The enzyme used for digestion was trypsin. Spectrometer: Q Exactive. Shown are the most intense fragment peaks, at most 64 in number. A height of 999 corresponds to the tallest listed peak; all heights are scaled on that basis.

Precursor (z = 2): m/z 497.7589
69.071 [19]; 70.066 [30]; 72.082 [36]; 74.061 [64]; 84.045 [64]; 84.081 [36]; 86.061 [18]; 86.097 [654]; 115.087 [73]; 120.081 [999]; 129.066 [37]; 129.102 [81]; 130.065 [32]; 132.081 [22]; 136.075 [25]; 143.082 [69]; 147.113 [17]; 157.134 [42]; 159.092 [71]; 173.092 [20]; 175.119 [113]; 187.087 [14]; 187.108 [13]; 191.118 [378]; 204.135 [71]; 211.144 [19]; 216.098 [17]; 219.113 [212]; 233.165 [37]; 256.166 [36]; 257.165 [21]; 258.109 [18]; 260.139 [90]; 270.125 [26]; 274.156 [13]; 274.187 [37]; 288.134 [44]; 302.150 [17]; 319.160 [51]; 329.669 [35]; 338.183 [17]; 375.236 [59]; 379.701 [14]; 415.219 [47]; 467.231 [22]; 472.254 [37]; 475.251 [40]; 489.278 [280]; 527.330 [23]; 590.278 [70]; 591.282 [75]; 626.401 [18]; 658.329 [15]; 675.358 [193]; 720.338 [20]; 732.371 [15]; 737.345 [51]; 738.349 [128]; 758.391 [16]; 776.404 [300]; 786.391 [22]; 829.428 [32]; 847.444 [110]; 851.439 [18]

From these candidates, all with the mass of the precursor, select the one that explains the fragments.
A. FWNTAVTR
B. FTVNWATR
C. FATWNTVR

C, which is FATWNTVR. Matches among the b and y ions: 3 for A, 2 for B and 9 for C.

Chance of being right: 0.99
Labelled peaks: {"72.082": "immonium V", "74.061": "immonium T", "120.081": "immonium F", "159.092": "immonium W", "173.092": "internal-AT", "175.119": "y1", "191.118": "a2", "216.098": "internal-NT", "219.113": "b2", "260.139": "internal-TW-CO", "270.125": "internal-TW-H2O", "274.187": "y2", "288.134": "internal-TW", "302.150": "b3-H2O", "329.669": "y5-NH3++", "338.183": "y5++", "375.236": "y3", "379.701": "y6-H2O++", "415.219": "y7-H2O++", "472.254": "y4-NH3", "489.278": "y4", "658.329": "y5-NH3", "675.358": "y5", "758.391": "y6-H2O", "776.404": "y6", "829.428": "y7-H2O", "847.444": "y7"}